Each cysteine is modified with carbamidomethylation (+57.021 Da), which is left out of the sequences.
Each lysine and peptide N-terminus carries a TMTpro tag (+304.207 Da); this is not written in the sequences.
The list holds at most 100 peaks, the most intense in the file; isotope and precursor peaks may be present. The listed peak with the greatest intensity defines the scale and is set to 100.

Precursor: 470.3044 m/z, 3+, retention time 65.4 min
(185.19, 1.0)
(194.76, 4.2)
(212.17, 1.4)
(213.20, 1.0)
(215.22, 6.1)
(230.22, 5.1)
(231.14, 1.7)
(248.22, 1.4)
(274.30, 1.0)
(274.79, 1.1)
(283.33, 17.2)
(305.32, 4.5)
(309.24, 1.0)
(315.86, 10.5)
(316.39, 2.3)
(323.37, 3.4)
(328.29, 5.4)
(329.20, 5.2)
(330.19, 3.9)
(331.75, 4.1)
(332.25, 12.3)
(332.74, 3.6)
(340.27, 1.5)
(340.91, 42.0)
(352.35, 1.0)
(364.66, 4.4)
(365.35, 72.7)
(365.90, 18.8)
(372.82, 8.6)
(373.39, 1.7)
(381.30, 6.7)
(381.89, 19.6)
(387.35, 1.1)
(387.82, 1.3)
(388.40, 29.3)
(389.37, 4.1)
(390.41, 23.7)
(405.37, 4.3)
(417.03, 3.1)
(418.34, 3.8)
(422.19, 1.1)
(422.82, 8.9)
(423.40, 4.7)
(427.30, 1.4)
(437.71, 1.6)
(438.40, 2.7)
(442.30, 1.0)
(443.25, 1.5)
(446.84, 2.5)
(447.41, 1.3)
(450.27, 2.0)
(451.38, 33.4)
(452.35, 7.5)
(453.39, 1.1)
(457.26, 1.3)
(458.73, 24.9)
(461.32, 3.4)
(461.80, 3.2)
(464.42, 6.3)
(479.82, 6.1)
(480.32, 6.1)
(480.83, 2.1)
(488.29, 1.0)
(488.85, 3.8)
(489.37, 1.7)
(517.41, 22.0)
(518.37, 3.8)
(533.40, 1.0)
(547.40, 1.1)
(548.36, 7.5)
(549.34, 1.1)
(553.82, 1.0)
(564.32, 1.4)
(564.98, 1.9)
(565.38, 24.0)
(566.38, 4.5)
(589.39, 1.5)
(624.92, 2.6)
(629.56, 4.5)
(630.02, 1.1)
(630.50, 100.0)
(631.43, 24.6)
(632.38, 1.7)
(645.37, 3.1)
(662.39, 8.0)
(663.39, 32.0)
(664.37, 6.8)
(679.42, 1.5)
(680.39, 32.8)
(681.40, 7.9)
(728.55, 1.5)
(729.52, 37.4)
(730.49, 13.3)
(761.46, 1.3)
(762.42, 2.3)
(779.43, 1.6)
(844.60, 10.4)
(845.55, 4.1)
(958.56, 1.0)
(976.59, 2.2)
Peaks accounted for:
- y1 +K, 451.38
- y2 +N, 565.38
- y2^2, 283.33
- y3 +D, 680.39
- y3^2, 340.91
- y5^2 +LV, 446.84
- b1 +I, 418.34
- b2 +V, 517.41
- b3 +L, 630.50
- b3^2, 315.86
- b4 +V, 729.52
- b4^2, 365.35
- b5 +D, 844.60
- b5^2, 422.82
- b6^2 +N, 479.82
- y2-NH3, 548.36
- y3-H2O, 662.39
- y3-NH3, 663.39
- y4-NH3, 762.42
- y4^2 or a1, 390.41
- y1 iso1, 452.35
- b2 iso1, 518.37
- y2-NH3 iso1, 549.34
- y2 iso1, 566.38
- b3 iso1, 631.43
- y3-NH3 iso1, 664.37
- y3 iso1, 681.40
- b4 iso1, 730.49
- b5 iso1, 845.55
Peptide: IVLVDNK
Probability correct: 99%
Theoretical neutral mass: 1407.8946 Da
Precursor mass error: -2.3 ppm
Intensity explained: 67%
Precursor neutral mass: 1407.891 Da
Order not fixed by the main ion series: none

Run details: The sample derives from Homo sapiens. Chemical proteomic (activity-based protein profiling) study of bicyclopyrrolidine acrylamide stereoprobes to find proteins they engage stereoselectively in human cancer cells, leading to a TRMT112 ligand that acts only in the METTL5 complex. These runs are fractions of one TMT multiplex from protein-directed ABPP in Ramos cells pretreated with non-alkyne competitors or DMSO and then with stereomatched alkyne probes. Conditions of this sample: strain: Ramos; material: cells; extract: streptavidin enrichment of probe-labelled proteins (protein-directed ABPP); method: TMT multiplex, MS3, Orbitrap; multiplexed conditions: DMSO or competitors FWG-1A, FWG-1B, FWG-2A, FWG-2B (50 µM, 3 h) followed by alkyne probes FWG-3A, FWG-3B, FWG-4A, FWG-4B (10 µM, 1 h); fraction: 08. Digestion protease: trypsin. Fragmented using CID. MS2 resolution: low (0.5 m/z tolerance).